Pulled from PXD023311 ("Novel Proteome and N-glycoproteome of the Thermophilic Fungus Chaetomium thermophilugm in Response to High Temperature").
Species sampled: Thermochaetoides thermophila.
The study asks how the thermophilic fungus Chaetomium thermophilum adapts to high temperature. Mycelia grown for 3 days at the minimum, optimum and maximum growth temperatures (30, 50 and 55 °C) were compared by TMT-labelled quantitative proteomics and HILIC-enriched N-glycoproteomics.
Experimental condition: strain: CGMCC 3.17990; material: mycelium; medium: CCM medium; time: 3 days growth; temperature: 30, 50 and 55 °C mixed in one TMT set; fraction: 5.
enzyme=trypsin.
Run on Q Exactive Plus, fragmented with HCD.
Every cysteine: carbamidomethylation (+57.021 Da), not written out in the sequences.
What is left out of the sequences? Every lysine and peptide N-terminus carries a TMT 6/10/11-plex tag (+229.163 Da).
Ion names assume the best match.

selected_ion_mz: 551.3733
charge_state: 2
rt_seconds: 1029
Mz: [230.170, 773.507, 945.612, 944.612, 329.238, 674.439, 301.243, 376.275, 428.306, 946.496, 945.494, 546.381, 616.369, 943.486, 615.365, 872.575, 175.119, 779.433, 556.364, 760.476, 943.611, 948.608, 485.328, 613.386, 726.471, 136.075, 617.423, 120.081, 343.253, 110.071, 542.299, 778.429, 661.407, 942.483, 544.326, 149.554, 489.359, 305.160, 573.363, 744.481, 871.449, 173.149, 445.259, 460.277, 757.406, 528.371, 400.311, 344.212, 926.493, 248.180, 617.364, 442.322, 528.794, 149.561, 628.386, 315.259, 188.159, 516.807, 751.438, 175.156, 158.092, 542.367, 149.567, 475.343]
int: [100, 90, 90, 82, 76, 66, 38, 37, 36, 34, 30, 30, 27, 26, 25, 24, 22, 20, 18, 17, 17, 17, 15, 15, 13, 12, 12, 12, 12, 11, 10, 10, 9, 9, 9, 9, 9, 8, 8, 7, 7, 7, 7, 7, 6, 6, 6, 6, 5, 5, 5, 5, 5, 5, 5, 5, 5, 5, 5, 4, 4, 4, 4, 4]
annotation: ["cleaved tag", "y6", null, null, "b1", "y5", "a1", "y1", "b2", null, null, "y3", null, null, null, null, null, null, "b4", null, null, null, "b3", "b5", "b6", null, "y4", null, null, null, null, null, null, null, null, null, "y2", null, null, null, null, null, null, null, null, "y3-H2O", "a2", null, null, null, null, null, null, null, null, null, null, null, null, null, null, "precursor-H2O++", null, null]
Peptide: VVGAGLK, probability 99%
PTMs: only the fixed ones | Formula: C45[13C]8H94N10[15N]2O12 | Calculated monoisotopic mass: 1100.7323 Da | Share of listed intensity explained: 46% | Backbone bonds with an ion: 6 of 6 | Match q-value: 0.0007 | Protein: Putative 40S ribosomal protein (CTHT_0018890, G0S2Y0) | Protein's organism: Chaetomium thermophilum | Order not fixed by the main ion series: none